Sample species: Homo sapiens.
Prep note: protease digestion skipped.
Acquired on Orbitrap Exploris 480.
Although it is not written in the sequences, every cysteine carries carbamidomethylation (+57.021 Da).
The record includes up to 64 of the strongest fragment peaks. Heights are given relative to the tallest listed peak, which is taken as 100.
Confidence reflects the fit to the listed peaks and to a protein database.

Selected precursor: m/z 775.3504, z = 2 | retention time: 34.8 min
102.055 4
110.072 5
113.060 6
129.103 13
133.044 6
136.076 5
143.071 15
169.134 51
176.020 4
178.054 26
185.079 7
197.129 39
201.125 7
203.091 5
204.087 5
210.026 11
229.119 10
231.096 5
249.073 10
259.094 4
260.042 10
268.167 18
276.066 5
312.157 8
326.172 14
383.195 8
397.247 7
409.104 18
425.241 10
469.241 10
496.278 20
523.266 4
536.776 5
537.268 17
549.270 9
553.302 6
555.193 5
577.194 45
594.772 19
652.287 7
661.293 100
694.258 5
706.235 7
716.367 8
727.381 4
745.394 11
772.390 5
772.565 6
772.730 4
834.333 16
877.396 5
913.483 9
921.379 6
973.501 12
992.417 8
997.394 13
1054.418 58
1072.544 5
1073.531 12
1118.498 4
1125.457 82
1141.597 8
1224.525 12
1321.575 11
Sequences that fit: {"LDPVAGYKEPACDD": "99%"}
PTMs: only the fixed ones; Precursor mass error: +6.2 ppm; Intensity explained: 70%; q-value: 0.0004; Neutral mass: 1548.686 Da
Peak assignments: 249.073 y(2) +DD; 409.104 y(3) +C; 577.194 y(5) +PA; 706.235 y(6) +E; 834.333 y(7) +K; 997.394 y(8) +Y; 1054.418 y(9) +G; 1125.457 y(10) +A; 1224.525 y(11) +V; 1321.575 y(12) +P; 661.293 y(12)^2+; 229.119 b(2) +LD; 326.172 b(3) +P; 425.241 b(4) +V; 496.278 b(5) +A; 553.302 b(6) +G; 716.367 b(7) +Y; 973.501 b(9) +KE; 1141.597 b(11) +PA; 652.287 y(12)-18^2+; 201.125 a(2); 397.247 a(4); 169.134 int. PV-28; 197.129 int. PV; 268.167 int. PVA; 276.066 int. CD; 312.157 int. DPV; 383.195 int. DPVA; 102.055 immonium E; 133.044 immonium C(cam); 136.076 immonium Y